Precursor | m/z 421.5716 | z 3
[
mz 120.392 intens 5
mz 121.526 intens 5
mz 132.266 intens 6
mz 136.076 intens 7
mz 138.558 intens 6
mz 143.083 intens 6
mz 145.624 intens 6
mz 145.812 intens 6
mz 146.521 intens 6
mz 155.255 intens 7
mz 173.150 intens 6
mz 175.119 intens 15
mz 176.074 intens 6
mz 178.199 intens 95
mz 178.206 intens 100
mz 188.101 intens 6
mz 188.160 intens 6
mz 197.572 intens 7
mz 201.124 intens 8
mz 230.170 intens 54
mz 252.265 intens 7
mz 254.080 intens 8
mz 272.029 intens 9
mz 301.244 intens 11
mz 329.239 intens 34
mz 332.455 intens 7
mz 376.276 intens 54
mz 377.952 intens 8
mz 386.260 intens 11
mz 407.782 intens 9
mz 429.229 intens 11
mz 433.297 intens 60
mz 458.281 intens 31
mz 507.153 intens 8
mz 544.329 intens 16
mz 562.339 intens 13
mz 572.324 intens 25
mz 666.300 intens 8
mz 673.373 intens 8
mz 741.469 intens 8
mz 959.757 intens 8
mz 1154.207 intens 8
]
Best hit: [+229.1629]-VENEEGK[+229.1629] (prob. 99%)
PTMs: a TMT 6/10/11-plex tag on the N-terminus and a TMT 6/10/11-plex tag on K7
Chemical formula: C48[13C]8H93N11[15N]2O19
Precursor mass error: +0.8 ppm
Share of listed intensity explained: 42%
From protein: Activator of 90 kDa heat shock protein ATPase homolog 1 (Ahsa1, Q8BK64)
Assignments:
[
mz 120.392 intens 5 "?"
mz 121.526 intens 5 "?"
mz 132.266 intens 6 "?"
mz 136.076 intens 7 "?"
mz 138.558 intens 6 "?"
mz 143.083 intens 6 "?"
mz 145.624 intens 6 "?"
mz 145.812 intens 6 "?"
mz 146.521 intens 6 "?"
mz 155.255 intens 7 "?"
mz 173.150 intens 6 "?"
mz 175.119 intens 15 "?"
mz 176.074 intens 6 "?"
mz 178.199 intens 95 "?"
mz 178.206 intens 100 "?"
mz 188.101 intens 6 "?"
mz 188.160 intens 6 "?"
mz 197.572 intens 7 "?"
mz 201.124 intens 8 "?"
mz 230.170 intens 54 "cleaved tag"
mz 252.265 intens 7 "?"
mz 254.080 intens 8 "?"
mz 272.029 intens 9 "?"
mz 301.244 intens 11 "a1"
mz 329.239 intens 34 "b1"
mz 332.455 intens 7 "?"
mz 376.276 intens 54 "y1"
mz 377.952 intens 8 "?"
mz 386.260 intens 11 "?"
mz 407.782 intens 9 "?"
mz 429.229 intens 11 "?"
mz 433.297 intens 60 "y2"
mz 458.281 intens 31 "b2"
mz 507.153 intens 8 "?"
mz 544.329 intens 16 "a3"
mz 562.339 intens 13 "y3"
mz 572.324 intens 25 "b3"
mz 666.300 intens 8 "?"
mz 673.373 intens 8 "y4-18"
mz 741.469 intens 8 "?"
mz 959.757 intens 8 "?"
mz 1154.207 intens 8 "?"
]

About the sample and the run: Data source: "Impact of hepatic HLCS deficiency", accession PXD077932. This sample is of Mus musculus origin. Digestion of the proteins employed trypsin. The measurements used Orbitrap Fusion Lumos as the mass spectrometer and HCD for fragmentation.